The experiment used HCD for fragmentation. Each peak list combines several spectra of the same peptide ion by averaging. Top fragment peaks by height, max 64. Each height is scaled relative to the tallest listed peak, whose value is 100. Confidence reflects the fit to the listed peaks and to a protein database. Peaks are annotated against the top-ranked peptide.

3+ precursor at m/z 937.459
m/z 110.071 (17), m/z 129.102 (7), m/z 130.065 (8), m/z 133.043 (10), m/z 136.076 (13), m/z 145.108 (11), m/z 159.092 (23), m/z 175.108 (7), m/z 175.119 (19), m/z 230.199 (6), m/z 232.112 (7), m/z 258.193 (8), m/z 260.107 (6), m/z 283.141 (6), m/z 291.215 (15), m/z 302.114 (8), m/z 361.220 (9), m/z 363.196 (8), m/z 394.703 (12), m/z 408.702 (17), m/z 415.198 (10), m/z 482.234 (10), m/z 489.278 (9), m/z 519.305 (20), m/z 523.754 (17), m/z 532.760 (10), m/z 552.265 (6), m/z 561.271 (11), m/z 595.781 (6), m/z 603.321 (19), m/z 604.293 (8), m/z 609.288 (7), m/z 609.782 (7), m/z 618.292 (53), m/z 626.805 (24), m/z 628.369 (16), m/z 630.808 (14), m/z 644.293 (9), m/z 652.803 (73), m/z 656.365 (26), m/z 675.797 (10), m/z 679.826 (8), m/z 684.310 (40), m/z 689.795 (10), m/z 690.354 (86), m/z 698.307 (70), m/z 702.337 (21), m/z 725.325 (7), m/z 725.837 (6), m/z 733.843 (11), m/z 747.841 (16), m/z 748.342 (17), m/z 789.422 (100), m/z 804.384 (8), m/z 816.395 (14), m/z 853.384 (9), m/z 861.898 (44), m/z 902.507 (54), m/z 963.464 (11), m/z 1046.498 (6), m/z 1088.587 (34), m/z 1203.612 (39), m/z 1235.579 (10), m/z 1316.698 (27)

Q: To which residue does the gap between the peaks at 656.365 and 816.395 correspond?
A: The gap amounts to 160.030; the matching residue is cysteine (C) with carbamidomethylation at residue mass 160.031.

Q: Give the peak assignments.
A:
175.12	y1 +R
361.22	y3 +SV
489.28	y4 +Q
603.32	y5 +N
690.35	y6 +S
789.42	y7 +V
902.51	y8 +L
1088.59	y9 +W
1203.61	y10 +D
1316.70	y11 +I
258.19	b1 +[iTRAQ4plex]-I
519.31	b3 +FN
656.37	b4 +H
816.40	b5 +C[Carbamidomethyl]
408.70	b5^2
963.46	b6 +F
482.23	b6^2
532.76	b7^2 +T
561.27	b8^2 +G
1235.58	b9 +N
618.29	b9^2
698.31	b10^2 +C[Carbamidomethyl]
747.84	b11^2 +V
804.38	b12^2 +I
861.90	b13^2 +D
1046.50	b7-18
523.75	b7-18^2
552.27	b8-18^2
609.29	b9-18^2
609.78	b9-17^2
689.80	b10-17^2
853.38	b13-17^2
230.20	a1
628.37	a4
232.11	internal C[Carbamidomethyl]V-28
260.11	internal C[Carbamidomethyl]V
302.11	internal DW
415.20	internal IDW
110.07	imm H
133.04	imm C(cam)
159.09	imm W
145.11	intact tag
748.34	b11^2+i

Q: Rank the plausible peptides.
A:
1) [iTRAQ4plex]-IFNHC[Carbamidomethyl]FTGNC[Carbamidomethyl]VIDWLVSNQSVR [0.99]

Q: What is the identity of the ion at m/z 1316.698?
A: m/z 1316.698 is identified as y11, representing the last 11 residues (IDWLVSNQSVR), charge 1+.

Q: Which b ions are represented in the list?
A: b1, b3, b4, b5, b6, b7, b8, b9, b10, b11, b12 and b13.